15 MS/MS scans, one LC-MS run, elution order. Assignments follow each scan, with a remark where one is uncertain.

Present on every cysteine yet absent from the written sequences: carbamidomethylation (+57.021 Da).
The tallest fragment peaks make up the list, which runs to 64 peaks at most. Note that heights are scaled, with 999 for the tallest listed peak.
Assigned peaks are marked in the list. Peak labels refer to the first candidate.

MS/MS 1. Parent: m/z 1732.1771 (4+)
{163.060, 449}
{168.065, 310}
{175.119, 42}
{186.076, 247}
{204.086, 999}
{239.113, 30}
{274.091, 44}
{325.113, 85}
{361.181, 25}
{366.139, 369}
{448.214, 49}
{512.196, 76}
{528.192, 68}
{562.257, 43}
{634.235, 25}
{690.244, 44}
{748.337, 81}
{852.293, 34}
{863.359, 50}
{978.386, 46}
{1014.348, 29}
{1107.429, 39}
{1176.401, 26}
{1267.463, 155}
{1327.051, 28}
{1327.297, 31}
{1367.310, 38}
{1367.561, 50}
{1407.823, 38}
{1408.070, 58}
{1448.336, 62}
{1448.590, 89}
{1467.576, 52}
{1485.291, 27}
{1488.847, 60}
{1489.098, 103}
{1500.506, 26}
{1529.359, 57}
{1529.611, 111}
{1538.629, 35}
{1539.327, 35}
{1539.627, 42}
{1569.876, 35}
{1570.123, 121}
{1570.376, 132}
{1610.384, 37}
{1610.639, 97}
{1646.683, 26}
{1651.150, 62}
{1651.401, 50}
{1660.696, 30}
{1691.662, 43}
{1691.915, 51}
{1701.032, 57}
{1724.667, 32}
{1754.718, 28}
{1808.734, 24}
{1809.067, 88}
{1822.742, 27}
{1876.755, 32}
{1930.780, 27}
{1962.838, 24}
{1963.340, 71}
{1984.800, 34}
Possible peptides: not identified

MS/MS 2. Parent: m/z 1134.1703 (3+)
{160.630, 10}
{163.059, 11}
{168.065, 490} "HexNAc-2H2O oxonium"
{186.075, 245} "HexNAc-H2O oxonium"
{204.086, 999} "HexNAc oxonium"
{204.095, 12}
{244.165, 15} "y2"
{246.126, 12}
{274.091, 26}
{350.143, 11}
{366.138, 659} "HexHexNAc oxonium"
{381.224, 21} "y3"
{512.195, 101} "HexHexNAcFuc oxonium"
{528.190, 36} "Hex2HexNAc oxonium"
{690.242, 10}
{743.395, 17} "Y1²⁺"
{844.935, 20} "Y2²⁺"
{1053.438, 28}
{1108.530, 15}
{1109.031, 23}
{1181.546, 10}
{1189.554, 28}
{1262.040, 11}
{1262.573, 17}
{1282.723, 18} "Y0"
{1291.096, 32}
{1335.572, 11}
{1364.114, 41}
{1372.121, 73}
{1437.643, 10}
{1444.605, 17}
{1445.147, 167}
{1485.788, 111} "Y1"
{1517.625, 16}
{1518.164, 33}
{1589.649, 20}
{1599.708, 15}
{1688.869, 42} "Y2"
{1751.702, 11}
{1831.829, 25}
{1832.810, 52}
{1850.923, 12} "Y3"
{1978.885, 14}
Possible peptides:
1) AEFNITLIHPK with an N-glycan of about 2118 Da, composition not settled (0.90)

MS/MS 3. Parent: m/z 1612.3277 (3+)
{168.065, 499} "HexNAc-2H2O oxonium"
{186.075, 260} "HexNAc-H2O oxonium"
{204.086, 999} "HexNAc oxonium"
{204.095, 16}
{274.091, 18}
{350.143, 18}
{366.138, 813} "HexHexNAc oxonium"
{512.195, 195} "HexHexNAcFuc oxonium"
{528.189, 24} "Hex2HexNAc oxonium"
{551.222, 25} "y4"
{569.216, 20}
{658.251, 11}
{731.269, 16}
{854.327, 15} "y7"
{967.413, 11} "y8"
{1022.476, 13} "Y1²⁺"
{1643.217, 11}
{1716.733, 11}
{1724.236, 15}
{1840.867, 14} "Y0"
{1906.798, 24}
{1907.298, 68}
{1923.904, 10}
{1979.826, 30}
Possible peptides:
1) YLPVNSSLLTSDCSER plus an N-glycan near 2994 Da; its composition is open (0.90)

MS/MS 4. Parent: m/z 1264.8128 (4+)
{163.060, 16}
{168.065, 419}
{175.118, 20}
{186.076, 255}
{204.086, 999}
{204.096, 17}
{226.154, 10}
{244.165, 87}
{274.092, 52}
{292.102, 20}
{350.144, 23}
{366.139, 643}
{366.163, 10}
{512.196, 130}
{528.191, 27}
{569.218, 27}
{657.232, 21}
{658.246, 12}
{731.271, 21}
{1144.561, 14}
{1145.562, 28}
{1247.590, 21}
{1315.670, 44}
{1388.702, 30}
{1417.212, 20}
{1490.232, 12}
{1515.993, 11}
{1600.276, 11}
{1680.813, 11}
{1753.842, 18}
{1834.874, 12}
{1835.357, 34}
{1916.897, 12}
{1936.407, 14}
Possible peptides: none found

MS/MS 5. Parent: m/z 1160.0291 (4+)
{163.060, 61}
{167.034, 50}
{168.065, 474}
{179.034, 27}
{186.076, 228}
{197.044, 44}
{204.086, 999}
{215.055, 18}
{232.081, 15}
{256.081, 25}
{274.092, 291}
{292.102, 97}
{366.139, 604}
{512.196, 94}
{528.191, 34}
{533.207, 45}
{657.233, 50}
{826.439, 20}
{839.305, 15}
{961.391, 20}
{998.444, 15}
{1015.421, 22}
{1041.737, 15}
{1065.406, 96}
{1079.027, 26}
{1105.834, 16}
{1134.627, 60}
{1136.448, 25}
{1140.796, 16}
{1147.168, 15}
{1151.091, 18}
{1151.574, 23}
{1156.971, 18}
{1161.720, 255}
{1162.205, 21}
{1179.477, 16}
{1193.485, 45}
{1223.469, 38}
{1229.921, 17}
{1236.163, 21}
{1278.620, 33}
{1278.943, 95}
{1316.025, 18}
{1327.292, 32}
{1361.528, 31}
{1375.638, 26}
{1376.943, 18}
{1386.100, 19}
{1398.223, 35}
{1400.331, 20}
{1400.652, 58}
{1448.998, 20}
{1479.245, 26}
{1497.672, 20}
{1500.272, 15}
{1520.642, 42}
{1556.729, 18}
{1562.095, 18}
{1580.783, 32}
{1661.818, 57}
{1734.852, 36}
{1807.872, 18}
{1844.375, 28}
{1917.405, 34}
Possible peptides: not identified

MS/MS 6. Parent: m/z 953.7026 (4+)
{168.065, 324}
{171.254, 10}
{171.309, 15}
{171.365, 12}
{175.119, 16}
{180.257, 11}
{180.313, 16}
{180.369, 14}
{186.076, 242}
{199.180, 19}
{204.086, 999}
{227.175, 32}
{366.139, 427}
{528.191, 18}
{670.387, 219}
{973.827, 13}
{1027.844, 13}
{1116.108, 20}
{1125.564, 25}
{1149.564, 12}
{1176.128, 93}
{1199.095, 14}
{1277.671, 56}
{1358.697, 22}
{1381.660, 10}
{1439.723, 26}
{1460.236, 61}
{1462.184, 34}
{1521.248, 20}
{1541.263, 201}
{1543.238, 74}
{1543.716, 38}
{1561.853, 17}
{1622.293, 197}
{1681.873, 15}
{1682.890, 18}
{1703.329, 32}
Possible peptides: unknown

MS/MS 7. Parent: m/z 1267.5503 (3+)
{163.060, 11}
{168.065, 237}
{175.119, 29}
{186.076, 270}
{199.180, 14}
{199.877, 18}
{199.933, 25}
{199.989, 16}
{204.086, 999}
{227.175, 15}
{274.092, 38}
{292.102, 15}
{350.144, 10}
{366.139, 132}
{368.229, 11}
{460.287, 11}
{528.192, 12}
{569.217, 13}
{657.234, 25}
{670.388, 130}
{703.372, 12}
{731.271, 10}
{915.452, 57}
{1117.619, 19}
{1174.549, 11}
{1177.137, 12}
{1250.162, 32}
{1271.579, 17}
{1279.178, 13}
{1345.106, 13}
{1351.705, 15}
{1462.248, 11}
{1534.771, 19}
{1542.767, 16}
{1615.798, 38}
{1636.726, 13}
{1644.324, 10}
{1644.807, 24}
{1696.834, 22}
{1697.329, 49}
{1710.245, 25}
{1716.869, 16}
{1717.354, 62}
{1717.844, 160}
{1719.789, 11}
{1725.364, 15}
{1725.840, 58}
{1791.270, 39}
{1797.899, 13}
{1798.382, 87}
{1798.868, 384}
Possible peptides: unassigned

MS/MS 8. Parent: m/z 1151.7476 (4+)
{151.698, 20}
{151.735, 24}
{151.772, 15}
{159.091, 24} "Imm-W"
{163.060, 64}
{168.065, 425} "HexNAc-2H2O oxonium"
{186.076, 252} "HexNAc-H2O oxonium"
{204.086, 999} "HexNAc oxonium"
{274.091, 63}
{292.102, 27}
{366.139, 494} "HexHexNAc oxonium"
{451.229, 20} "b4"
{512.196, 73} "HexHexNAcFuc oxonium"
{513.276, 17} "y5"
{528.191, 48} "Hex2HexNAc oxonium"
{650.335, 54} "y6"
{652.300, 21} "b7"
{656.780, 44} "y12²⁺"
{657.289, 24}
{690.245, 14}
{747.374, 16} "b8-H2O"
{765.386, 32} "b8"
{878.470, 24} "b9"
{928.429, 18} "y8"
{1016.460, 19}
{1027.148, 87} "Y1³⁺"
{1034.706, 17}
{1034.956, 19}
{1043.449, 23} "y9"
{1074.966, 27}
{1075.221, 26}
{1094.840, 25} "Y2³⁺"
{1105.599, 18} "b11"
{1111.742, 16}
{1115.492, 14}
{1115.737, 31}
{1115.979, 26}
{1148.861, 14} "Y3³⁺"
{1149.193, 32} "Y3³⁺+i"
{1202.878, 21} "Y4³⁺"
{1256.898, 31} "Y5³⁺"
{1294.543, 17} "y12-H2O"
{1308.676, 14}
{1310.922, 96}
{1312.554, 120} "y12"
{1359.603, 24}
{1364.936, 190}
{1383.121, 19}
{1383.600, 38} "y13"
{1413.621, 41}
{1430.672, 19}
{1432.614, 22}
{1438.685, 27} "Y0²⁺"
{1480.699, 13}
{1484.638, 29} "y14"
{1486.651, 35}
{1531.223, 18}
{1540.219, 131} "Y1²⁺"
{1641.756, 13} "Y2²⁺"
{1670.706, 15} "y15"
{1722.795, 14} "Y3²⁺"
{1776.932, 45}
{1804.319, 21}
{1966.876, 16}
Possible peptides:
1) AEIHGGSLINLTWTAPGDDYDHGTAHK, glycosylated (about 1728 Da of glycan, composition uncertain) (0.90)

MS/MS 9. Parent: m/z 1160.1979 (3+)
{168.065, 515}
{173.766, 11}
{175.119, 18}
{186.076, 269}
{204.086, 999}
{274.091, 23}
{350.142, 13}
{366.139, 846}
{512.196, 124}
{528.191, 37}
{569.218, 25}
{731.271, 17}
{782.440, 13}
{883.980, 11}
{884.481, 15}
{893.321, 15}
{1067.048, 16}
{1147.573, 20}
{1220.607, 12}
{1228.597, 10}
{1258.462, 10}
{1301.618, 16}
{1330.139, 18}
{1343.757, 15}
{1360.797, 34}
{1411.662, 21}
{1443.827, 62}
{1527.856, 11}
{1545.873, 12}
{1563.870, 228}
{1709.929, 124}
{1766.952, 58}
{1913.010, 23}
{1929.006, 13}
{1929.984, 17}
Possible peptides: none found

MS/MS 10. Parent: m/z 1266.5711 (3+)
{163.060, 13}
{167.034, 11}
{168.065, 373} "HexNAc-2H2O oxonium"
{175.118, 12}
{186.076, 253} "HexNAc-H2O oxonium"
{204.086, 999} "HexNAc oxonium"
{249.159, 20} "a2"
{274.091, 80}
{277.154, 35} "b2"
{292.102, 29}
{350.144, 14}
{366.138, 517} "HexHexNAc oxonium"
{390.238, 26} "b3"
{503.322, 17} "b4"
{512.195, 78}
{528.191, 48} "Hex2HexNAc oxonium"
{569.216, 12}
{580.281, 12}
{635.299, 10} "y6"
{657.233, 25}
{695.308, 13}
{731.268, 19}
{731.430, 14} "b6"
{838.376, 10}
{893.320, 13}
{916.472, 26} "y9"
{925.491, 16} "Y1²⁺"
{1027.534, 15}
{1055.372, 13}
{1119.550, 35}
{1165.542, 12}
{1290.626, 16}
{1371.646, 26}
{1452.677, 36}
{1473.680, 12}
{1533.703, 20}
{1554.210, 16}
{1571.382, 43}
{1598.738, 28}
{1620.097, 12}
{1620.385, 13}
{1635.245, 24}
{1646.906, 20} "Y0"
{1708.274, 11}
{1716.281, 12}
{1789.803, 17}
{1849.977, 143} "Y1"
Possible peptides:
1) YIIILDPAISGNETK, glycosylated (about 2150 Da of glycan, composition uncertain), taking the precursor as the M+1 isotope peak (0.90)

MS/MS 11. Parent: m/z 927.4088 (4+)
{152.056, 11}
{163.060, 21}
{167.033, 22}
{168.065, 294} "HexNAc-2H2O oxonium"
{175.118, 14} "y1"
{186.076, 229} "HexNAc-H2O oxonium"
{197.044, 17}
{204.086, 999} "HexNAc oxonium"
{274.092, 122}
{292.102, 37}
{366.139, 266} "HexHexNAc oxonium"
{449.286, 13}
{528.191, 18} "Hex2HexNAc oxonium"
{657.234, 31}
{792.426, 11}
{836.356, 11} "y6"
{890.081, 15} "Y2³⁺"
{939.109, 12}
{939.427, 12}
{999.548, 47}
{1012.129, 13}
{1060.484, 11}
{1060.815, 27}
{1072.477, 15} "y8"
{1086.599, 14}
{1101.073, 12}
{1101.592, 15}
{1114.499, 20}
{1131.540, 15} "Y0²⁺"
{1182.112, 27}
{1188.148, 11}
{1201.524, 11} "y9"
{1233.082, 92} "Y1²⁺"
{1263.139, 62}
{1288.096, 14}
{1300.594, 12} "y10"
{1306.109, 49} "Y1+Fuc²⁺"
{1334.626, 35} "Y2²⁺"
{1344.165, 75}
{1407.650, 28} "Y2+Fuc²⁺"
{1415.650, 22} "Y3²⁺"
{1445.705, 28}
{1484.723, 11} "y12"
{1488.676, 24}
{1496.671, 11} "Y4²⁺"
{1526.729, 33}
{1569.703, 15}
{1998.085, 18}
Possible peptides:
1) TNSTFVQALVEHVKEECDR with an N-glycan of about 1445 Da, composition not settled (0.90)

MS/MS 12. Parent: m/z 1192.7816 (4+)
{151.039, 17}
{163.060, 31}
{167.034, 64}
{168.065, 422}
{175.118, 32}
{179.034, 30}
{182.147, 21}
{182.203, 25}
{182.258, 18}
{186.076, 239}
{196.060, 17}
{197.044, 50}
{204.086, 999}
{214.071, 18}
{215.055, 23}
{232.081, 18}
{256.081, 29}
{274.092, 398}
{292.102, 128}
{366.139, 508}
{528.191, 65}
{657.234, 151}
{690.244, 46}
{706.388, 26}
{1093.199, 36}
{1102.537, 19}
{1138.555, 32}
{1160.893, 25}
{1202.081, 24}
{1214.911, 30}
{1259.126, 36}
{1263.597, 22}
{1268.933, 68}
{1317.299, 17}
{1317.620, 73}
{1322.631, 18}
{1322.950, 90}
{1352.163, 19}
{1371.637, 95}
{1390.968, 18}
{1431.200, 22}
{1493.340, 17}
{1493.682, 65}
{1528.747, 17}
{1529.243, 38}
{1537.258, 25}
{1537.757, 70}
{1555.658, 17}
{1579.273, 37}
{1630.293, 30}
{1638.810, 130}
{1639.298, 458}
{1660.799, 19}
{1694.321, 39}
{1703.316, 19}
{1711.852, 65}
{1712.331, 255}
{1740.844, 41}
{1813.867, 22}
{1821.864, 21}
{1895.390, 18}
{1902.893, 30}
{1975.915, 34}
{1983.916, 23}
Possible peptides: no confident match

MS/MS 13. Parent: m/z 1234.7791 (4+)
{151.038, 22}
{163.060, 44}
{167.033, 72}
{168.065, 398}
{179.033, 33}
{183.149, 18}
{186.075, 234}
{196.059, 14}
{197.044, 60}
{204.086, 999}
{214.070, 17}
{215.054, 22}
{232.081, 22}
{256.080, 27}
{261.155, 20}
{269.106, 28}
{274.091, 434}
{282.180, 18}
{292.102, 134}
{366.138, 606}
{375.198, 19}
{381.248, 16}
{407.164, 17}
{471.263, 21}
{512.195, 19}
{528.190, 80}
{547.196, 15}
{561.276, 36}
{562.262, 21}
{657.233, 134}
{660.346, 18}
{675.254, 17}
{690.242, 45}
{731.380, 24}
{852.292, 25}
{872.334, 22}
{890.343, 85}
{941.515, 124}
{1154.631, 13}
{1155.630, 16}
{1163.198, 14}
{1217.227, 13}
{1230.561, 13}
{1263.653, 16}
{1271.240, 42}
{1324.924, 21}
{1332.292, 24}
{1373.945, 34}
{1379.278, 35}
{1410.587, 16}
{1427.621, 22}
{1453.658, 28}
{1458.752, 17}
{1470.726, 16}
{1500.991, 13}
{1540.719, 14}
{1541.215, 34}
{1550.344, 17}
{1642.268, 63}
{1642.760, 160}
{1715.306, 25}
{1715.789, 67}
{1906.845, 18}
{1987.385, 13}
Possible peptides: no reliable match

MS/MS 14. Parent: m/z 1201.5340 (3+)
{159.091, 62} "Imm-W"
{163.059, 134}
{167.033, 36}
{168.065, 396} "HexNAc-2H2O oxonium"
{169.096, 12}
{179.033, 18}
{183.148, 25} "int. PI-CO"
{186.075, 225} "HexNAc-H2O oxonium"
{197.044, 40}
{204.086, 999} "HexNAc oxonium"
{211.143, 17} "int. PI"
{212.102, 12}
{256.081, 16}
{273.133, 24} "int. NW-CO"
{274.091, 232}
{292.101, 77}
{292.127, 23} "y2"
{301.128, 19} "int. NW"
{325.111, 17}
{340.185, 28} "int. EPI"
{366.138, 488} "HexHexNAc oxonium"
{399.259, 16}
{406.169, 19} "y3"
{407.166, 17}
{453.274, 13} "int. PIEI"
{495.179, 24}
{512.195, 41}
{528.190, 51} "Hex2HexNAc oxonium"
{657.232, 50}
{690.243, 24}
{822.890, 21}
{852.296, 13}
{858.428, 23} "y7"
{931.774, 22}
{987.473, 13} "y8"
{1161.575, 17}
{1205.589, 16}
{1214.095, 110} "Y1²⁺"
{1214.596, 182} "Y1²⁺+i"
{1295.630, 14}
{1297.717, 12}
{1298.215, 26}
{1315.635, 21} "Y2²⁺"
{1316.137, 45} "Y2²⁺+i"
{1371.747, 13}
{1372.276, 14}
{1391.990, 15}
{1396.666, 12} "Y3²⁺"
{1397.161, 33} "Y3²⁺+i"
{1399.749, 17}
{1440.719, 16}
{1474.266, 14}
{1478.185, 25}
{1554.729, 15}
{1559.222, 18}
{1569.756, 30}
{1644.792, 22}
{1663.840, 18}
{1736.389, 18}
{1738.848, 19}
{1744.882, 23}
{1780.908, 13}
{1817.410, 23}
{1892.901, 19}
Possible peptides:
1) IDLTTHNVTLEEPIEINWS, glycosylated (about 1378 Da of glycan, composition uncertain) (0.90)

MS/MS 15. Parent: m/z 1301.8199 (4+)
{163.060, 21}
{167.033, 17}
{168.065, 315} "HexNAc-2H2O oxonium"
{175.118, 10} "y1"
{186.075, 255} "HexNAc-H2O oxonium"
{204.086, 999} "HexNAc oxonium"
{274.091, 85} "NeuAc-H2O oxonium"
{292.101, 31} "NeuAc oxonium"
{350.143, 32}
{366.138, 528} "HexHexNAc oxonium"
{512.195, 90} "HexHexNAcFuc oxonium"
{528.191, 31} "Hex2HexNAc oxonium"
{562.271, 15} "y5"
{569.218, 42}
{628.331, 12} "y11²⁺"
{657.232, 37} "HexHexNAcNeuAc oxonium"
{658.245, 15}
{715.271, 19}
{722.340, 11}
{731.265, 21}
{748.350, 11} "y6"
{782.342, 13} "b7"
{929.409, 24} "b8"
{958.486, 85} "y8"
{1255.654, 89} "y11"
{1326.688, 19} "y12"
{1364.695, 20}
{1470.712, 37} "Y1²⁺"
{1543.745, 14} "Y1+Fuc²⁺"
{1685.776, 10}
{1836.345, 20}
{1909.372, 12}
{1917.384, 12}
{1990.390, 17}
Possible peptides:
1) NPNNDQVFPN[+2465.8937]GTLAPSIPIWGGSWR via the M+1 peak (0.90)
Modified residues: an N-glycan of composition HexNAc6Hex5Fuc1NeuAc1 on N10; Molecular formula: C219H336N42O103; Calculated monoisotopic mass: 5202.2345 Da; Intensity explained: 91%; Backbone bonds with an ion: 8 of 24; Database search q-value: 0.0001; Residues whose order the peaks leave open: N1-V7, P9-L13, P15-I17, P18-I19, G21-W24

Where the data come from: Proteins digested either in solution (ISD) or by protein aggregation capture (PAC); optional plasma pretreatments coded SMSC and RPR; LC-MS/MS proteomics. Digestion: trypsin. Precursors were fragmented using HCD.